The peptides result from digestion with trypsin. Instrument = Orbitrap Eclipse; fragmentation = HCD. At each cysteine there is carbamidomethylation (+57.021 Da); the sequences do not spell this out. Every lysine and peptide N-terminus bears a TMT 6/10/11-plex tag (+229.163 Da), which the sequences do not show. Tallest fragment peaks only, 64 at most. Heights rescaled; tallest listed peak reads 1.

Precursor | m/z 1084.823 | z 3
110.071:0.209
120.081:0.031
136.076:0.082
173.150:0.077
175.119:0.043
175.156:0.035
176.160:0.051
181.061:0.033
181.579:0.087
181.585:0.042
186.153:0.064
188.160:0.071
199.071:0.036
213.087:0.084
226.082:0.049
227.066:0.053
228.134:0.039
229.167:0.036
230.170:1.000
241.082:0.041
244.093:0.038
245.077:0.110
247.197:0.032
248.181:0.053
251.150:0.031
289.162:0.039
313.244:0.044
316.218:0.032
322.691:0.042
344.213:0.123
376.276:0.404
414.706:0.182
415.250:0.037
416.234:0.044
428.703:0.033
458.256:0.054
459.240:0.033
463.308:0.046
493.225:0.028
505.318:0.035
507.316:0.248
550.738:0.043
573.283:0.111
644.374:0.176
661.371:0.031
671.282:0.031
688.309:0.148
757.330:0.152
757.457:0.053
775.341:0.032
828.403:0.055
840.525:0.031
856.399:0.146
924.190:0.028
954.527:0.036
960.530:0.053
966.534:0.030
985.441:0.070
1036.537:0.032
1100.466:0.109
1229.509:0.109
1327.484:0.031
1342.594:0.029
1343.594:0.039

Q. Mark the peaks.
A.
376.276,y1
507.316,y2
644.374,y3
322.691,y3^2
757.457,y4
344.213,b1
458.256,b2
573.283,b3
688.309,b4
1327.484,b9
671.282,b4-NH3
757.330,b5-H3PO4
856.399,b6-H3PO4
985.441,b7-H3PO4
1100.466,b8-H3PO4
1229.509,b9-H3PO4
1342.594,b10-H3PO4
316.218,a1
227.066,int. ED-H2O
228.134,int. LN
244.093,int. DQ
245.077,int. ED
251.150,int. LH
110.071,imm. H
230.170,intact tag
1343.594,b10-H3PO4 M+1

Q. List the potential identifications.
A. NNDDS[+79.9663]VEDELLLNQNDDDQLHMK
Estimated confidence: 0.90

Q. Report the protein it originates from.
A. Chromodomain-helicase-DNA-binding protein 1 homolog, putative (PF3D7_1023900, Q8IJG6), residues 2265 to 2287.